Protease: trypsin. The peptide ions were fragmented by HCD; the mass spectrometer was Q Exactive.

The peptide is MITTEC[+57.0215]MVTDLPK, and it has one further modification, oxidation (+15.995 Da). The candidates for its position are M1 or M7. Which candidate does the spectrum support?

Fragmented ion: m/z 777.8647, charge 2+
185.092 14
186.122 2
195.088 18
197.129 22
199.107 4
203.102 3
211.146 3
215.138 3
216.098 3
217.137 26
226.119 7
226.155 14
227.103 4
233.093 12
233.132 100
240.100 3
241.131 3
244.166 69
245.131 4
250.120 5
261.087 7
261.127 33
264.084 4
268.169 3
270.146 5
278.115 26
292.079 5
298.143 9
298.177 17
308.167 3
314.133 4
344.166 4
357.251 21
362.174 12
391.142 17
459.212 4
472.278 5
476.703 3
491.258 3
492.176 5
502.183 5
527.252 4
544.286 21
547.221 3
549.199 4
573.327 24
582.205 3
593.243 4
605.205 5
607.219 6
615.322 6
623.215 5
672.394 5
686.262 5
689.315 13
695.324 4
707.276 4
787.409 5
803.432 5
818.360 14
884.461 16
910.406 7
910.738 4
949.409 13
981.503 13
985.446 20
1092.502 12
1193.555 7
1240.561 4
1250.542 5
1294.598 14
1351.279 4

Ion(s) b2 at 261.127, y9 at 1092.502 and y11 at 1294.598: match for M1, no match for M7. Answer: M1 (M[+15.9949]ITTEC[+57.0215]MVTDLPK).

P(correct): 0.99
Peak assignments: 244.17: y2; 357.25: y3; 472.28: y4; 573.33: y5; 672.39: y6; 803.43: y7; 1092.50: y9; 1193.56: y10; 1294.60: y11; 261.13: b2; 362.17: b3; 226.16: y2-H2O; 197.13: b2-CH4SO; 298.18: b3-CH4SO; 344.17: b3-H2O; 233.13: a2; 185.09: internal TT-H2O; 203.10: internal TT; 211.15: internal LP; 215.14: internal IT; 264.08: internal C[+57.0215]M-CO; 292.08: internal C[+57.0215]M; 492.18: internal TTEC[+57.0215]